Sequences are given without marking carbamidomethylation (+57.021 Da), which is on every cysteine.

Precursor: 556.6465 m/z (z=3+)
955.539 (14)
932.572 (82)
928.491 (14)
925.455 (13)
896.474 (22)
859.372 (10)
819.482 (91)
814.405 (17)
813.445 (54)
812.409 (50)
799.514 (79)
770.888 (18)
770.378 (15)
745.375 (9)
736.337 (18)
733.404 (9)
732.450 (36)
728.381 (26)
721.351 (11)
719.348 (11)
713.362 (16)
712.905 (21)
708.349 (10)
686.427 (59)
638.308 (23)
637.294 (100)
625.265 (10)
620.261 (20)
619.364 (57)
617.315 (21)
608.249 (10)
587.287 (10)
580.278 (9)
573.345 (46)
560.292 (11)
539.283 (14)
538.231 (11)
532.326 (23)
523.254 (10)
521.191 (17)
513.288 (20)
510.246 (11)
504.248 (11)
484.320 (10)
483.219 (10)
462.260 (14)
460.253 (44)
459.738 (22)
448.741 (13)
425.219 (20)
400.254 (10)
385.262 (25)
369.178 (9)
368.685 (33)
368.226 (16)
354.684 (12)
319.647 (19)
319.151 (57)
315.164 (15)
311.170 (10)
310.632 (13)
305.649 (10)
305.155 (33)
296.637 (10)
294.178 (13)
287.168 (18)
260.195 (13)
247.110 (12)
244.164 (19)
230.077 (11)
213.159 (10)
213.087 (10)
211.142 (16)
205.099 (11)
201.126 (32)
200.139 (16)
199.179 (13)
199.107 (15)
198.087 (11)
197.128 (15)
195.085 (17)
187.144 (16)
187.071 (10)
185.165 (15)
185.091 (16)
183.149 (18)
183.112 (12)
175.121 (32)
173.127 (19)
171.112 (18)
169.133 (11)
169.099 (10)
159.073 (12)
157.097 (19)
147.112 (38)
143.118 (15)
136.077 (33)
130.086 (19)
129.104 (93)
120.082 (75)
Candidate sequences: {"KPCNHVLSLSFPIR": "high"}
Modified residues: only the fixed ones
Elemental formula: C75H122N22O19S
Calculated monoisotopic mass: 1666.8977 Da
Mass error: +11.9 ppm
Explained intensity: 30%
Cleavages seen: 8 of 13
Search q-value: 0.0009
Cleavage: one end was not made by the enzyme
Residues whose order the peaks leave open: K1-H5, P12-I13
Interpreted peaks:
175.12 y1
385.26 y3
532.33 y4
619.36 y5
732.45 y6
819.48 y7
932.57 y8
637.29 b5
319.15 b5^2
368.69 b6^2
620.26 b5-17
459.74 b8-18^2
560.29 b10-17^2
721.35 int. PCNHVL
120.08 imm(F)

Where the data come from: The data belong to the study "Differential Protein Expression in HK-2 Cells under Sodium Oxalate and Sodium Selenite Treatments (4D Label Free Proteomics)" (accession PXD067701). The sample derives from Homo sapiens. Proteins were proteolysed with trypsin. MS/MS on Q Exactive, fragmentation by HCD.